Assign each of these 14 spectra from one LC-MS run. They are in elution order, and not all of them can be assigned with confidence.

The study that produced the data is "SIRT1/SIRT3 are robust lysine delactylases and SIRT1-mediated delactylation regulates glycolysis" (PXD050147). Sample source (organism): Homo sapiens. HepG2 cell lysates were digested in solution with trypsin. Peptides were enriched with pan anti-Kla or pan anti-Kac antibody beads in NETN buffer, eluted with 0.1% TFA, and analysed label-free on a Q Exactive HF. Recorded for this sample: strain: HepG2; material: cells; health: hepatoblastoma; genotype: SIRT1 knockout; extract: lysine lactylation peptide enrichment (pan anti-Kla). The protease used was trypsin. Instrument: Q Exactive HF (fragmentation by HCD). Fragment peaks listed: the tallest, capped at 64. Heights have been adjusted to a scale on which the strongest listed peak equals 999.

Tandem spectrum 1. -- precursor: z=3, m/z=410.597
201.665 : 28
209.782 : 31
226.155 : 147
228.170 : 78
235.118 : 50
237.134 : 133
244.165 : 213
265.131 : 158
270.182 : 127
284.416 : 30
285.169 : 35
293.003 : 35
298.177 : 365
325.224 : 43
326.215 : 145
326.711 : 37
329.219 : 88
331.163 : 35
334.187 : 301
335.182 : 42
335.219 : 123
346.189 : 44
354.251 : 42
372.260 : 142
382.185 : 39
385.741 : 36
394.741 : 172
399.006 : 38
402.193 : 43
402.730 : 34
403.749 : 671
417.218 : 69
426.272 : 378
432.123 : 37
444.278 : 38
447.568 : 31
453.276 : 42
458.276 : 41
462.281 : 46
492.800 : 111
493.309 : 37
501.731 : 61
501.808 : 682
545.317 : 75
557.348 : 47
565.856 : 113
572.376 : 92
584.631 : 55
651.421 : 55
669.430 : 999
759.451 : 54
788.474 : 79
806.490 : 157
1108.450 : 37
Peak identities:
* 226.155 = y2-H2O
* 228.170 = b2
* 235.118 = int. HP
* 237.134 = int. VH
* 244.165 = y2
* 270.182 = int. PK[+72.0211]-CO
* 298.177 = int. PK[+72.0211]
* 325.224 = b3
* 329.219 = int. K[+72.0211]K
* 334.187 = int. PVH
* 335.219 = y5^2
* 354.251 = y3-H2O
* 372.260 = y3
* 403.749 = y6^2
* 426.272 = int. PK[+72.0211]K
* 453.276 = y7^2
* 462.281 = int. KPVH
* 501.808 = y8^2
* 557.348 = y9-NH3^2
* 565.856 = y9^2
* 572.376 = y4
* 669.430 = y5
* 759.451 = int. PVHPK[+72.0211]K
* 806.490 = y6
Matches:
#1 VKPVHPK[+72.0211]KPK (85%)
#2 VKPVHPKK[+72.0211]PK (5%)

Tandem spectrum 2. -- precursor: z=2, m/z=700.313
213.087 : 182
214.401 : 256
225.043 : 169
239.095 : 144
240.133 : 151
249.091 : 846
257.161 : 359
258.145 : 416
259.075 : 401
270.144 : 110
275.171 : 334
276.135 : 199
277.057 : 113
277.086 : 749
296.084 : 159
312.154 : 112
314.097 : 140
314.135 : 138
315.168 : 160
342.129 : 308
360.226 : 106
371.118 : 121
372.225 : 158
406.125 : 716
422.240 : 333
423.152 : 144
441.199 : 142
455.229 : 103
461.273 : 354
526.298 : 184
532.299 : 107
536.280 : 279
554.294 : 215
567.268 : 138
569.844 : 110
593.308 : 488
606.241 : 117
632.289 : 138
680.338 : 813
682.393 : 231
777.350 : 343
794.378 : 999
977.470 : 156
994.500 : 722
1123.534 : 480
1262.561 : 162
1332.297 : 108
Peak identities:
* 213.087 = b2-CH4SO
* 249.091 = a2
* 257.161 = y2-H2O
* 258.145 = y2-NH3
* 259.075 = b2-H2O
* 275.171 = y2
* 276.135 = int. FQ
* 277.086 = b2
* 315.168 = int. K[+72.0211]N
* 342.129 = b3-CH4SO
* 406.125 = b3
* 422.240 = y3
* 536.280 = y4
* 593.308 = y5
* 606.241 = b4
* 680.338 = y6
* 777.350 = y7-NH3
* 794.378 = y7
* 977.470 = y8-NH3
* 994.500 = y8
* 1123.534 = y9
Matches:
#1 M[+15.9949]EEK[+72.0211]NSGNFQK (90%)

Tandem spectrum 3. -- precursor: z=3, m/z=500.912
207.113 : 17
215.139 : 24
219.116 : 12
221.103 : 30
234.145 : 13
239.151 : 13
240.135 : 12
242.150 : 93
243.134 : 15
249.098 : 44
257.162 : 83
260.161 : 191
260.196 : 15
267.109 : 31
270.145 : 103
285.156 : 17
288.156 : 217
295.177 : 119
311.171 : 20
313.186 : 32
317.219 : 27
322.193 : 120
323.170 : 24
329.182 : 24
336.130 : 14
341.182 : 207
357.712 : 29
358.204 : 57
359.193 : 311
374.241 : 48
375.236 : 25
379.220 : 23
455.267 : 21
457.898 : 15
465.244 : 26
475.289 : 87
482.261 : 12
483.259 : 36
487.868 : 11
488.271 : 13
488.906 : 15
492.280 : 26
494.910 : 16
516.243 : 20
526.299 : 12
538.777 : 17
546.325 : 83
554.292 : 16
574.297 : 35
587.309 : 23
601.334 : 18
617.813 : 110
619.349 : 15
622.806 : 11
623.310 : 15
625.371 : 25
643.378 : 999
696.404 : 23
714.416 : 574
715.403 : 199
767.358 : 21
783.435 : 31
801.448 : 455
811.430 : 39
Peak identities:
* 249.098 = b2-H2O
* 267.109 = b2
* 336.130 = b3-H2O
* 375.236 = y2
* 379.220 = y5^2
* 457.898 = y11^3
* 465.244 = y7^2
* 494.910 = parent-H2O^3
* 538.777 = y8^2
* 574.297 = y9^2
* 601.334 = y4
* 617.813 = y10^2
Matches:
#1 EHSAFGDRPEK[+72.0211]R (40%)

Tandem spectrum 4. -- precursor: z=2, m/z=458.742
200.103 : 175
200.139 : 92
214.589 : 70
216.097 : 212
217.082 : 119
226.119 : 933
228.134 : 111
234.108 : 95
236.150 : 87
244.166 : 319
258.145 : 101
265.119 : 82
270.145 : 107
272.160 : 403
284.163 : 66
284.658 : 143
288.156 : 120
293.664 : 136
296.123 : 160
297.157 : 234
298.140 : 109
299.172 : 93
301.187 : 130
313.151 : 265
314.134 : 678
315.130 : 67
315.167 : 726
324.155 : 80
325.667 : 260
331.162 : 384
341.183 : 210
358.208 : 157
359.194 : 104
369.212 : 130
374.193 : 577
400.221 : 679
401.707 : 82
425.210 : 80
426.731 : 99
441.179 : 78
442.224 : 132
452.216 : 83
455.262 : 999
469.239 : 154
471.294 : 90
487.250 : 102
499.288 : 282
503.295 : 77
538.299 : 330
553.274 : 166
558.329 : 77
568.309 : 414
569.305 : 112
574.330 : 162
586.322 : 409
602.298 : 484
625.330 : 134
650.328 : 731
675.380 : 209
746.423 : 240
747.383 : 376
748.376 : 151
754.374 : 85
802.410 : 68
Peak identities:
* 216.097 = y2-H2O
* 217.082 = y2-NH3
* 234.108 = y2
* 244.166 = a2
* 272.160 = b2
* 284.163 = int. VSP
* 284.658 = b5-H2O^2
* 293.664 = b5^2
* 297.157 = int. QVS-H2O
* 299.172 = int. AQV
* 313.151 = y3-H2O
* 314.134 = y3-NH3
* 315.167 = int. QVS
* 331.162 = y3
* 400.221 = b3
* 471.294 = a4
* 499.288 = b4
* 558.329 = a5
* 568.309 = b5-H2O
* 586.322 = b5
Matches:
#1 K[+72.0211]AQVSPQS (75%)

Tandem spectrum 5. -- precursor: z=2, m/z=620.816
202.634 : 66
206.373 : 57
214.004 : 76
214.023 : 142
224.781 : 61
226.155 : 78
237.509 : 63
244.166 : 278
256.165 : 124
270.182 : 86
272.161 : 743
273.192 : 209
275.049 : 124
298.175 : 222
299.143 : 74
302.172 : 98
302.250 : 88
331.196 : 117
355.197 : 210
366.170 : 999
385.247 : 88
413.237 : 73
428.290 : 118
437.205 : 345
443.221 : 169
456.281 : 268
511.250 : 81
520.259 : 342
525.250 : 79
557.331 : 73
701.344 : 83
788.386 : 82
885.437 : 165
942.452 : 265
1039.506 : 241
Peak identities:
* 226.155 = y2-H2O
* 244.166 = y2
* 270.182 = a2
* 298.175 = b2
* 331.196 = y3
* 355.197 = b3
* 443.221 = y9^2
* 511.250 = y11-H2O^2
* 520.259 = y11^2
* 701.344 = y7
* 788.386 = y8
* 885.437 = y9
* 942.452 = y10
* 1039.506 = y11
Matches:
#1 K[+72.0211]PGPSGPSESPK at M+1 (90%)

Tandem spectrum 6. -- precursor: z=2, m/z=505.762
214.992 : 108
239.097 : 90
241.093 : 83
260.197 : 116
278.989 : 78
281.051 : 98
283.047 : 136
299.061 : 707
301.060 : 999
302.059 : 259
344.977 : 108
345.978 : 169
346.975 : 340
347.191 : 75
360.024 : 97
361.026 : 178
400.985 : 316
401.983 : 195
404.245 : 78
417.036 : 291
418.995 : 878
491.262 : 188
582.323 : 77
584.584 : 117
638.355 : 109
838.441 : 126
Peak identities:
* 404.245 = y3
* 638.355 = y5
* 838.441 = y7
Matches:
#1 TAAESFK[+72.0211]GK (35%)

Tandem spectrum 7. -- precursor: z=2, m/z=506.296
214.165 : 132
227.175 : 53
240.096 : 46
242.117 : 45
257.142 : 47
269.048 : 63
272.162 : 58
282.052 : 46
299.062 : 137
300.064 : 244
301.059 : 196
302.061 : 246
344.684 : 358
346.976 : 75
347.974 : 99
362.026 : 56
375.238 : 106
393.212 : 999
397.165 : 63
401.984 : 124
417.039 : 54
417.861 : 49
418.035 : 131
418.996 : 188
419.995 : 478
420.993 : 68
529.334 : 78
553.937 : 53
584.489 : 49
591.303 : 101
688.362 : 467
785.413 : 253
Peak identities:
* 227.175 = b2
* 344.684 = y5^2
* 375.238 = y2
* 393.212 = y6^2
* 591.303 = y4
* 688.362 = y5
* 785.413 = y6
Matches:
#1 LLPPSEK[+72.0211]R (90%)

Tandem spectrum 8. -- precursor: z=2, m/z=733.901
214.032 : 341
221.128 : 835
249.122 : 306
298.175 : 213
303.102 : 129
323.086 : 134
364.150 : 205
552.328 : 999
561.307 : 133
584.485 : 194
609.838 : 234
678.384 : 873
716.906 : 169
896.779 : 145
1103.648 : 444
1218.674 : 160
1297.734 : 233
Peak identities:
* 221.128 = a2
* 249.122 = b2
* 298.175 = int. PK[+72.0211]
* 364.150 = b3
* 552.328 = y9^2
* 609.838 = y10^2
* 678.384 = y5
* 1103.648 = y9
* 1218.674 = y10
Matches:
#1 TFDPSLKPK[+72.0211]YAK (35%)

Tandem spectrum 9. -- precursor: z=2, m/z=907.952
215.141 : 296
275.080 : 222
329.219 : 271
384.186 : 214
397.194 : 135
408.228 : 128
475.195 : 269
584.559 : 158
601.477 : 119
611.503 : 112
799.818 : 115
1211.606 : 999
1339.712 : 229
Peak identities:
* 275.080 = b2
* 329.219 = int. K[+72.0211]K
* 475.195 = b3
* 1211.606 = y11
* 1339.712 = y12
Matches:
#1 NC[+57.0215]K[+72.0211]KPAEYGYVSLGR at M+1 (40%)

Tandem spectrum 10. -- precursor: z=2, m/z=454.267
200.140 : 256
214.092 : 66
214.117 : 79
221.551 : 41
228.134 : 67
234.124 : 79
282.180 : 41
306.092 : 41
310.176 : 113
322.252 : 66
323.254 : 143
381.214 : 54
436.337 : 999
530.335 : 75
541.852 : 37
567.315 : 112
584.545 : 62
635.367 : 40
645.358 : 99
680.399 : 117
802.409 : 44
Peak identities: no assignments
Matches: no reliable match

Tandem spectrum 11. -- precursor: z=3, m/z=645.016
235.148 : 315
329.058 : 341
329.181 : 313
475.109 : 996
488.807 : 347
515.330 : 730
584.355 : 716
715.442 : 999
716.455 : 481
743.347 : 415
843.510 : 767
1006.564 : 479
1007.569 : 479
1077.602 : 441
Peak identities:
* 329.181 = int. QK[+72.0211]
* 515.330 = y4
* 715.442 = y5
* 743.347 = b6
* 843.510 = y6
* 1006.564 = y7
* 1007.569 = y7 M+1
* 1077.602 = y8
Matches:
#1 ISHQNYIAYQK[+72.0211]QVIR (40%)

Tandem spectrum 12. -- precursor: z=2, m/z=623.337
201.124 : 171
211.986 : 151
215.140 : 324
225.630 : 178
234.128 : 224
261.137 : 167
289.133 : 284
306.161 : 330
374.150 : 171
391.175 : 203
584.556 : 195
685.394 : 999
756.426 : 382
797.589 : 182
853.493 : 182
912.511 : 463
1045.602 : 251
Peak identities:
* 306.161 = a2
* 391.175 = b3
* 685.394 = y6
* 756.426 = y7
* 912.511 = y9
Matches:
#1 WFGVAPPK[+72.0211]SGK (30%)
#2 WFGVAPPKSGK[+72.0211] (5%)

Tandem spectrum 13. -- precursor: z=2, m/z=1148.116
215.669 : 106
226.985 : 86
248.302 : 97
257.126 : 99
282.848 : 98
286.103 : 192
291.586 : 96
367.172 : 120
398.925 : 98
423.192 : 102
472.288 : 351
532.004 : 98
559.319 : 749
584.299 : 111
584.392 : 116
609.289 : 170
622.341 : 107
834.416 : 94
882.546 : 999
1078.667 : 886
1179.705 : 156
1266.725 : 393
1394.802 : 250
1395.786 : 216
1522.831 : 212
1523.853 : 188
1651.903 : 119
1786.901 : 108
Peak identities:
* 257.126 = int. QQ
* 472.288 = y3
* 559.319 = y4
* 882.546 = y7
* 1078.667 = y9
* 1179.705 = y10
* 1266.725 = y11
* 1394.802 = y12
* 1522.831 = y13
Matches:
#1 ELSESVQQQSTPVPLISPK[+72.0211]R (40%)

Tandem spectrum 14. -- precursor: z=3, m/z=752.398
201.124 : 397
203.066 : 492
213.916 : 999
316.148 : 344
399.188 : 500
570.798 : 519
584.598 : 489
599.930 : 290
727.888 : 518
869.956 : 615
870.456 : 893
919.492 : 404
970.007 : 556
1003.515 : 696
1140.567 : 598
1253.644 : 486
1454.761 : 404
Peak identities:
* 201.124 = int. TV
* 203.066 = b2
* 316.148 = b3
* 399.188 = b4-H2O
* 570.798 = y10^2
* 869.956 = y15^2
* 870.456 = y15^2 M+1
* 919.492 = y16^2
* 970.007 = y17^2
* 1003.515 = y9
* 1140.567 = y10
* 1253.644 = y11
Matches:
#1 SDLTVDAVK[+72.0211]LHNELQSGSLR at M+1 (40%)